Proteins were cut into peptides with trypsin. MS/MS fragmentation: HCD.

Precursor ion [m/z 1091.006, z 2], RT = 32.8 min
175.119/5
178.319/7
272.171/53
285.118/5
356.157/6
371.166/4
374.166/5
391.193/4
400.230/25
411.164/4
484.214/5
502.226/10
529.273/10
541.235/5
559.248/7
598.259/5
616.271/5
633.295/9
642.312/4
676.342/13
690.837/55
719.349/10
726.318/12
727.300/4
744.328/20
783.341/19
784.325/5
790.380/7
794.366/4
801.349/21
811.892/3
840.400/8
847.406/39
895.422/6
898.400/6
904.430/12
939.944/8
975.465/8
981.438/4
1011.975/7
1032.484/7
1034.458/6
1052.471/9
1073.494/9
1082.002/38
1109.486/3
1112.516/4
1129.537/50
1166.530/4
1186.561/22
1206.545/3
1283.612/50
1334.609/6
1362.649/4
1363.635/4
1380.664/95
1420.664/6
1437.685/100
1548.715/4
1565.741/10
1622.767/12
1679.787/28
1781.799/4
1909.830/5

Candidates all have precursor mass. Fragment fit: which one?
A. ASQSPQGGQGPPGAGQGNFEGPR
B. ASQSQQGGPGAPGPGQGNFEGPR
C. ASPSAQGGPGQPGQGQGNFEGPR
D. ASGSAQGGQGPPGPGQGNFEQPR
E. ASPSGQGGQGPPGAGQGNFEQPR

D, which is ASGSAQGGQGPPGPGQGNFEQPR.

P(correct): 99%
Fragment annotation:
ion	m/z
y1	175.119
y2	272.171
b4-18	285.118
b5-18	356.157
int. QGGQ	371.166
b5	374.166
y3	400.230
b6-18	484.214
b6	502.226
y4	529.273
b7-18	541.235
b7	559.248
b8-18	598.259
b8	616.271
y12(2+)	642.312
y5	676.342
y13(2+)	690.837
y14(2+)	719.349
b9-18	726.318
b9-17	727.300
b9	744.328
b10-18	783.341
b10-17	784.325
y6	790.380
b10	801.349
y16(2+)	811.892
y17(2+)	840.400
y7	847.406
y18-18(2+)	895.422
b11	898.400
y18(2+)	904.430
y19(2+)	939.944
y8	975.465
y21(2+)	1011.975
y9	1032.484
b13-18	1034.458
b13	1052.471
p-18(2+)	1082.002
y10-17	1112.516
y10	1129.537
y11	1186.561
b15	1206.545
y12	1283.612
b16	1334.609
y13-18	1362.649
y13-17	1363.635
y13	1380.664
y14-17	1420.664
y14	1437.685
y15-17	1548.715
y15	1565.741
y16	1622.767
y17	1679.787
b20	1781.799
b21	1909.830